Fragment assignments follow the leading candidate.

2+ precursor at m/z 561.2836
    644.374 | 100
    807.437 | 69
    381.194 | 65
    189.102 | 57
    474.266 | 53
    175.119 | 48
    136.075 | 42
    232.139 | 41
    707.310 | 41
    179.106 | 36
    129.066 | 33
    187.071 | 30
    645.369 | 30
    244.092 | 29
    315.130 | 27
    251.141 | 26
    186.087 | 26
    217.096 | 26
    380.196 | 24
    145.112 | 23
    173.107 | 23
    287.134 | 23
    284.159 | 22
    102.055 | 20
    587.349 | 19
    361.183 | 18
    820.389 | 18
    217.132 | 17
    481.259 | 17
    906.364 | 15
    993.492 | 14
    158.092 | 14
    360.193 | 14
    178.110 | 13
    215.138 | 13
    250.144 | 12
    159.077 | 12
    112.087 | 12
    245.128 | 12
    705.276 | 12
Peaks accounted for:
175.119: y(1) +R
232.139: y(2) +G
361.183: y(3) +E
474.266: y(4) +L
587.349: y(5) +I
644.374: y(6) +G
807.437: y(7) +Y
993.492: y(9) +GE
129.066: b(2) +AG
186.087: b(3) +G
315.130: b(4) +E
158.092: a(3)
287.134: a(4)
159.077: int GE-CO
187.071: int GE
244.092: int GGE
102.055: E immonium
112.087: R-NH3 immonium
136.075: Y immonium
Putative IDs:
1. AGGEYGILEGR (confident)
Modified residues: none
Monoisotopic mass: 1120.5513 Da
Precursor mass error: +1.2 ppm
Bonds covered: 9 of 10
Source protein: Uncharacterized protein (LOC112282215, A0A2K1KI95)
Precursor neutral mass: 1120.553 Da

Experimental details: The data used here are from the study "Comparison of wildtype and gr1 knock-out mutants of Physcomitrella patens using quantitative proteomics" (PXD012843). Taxon: Physcomitrium patens. Conditions of this sample: material: protonema; treatment: high light; time: 1 h; mixed genotypes: wild type background (plastid roGFP2 sensor line) and gr1 knockout. The protease here was trypsin. Instrument: Q Exactive, HCD.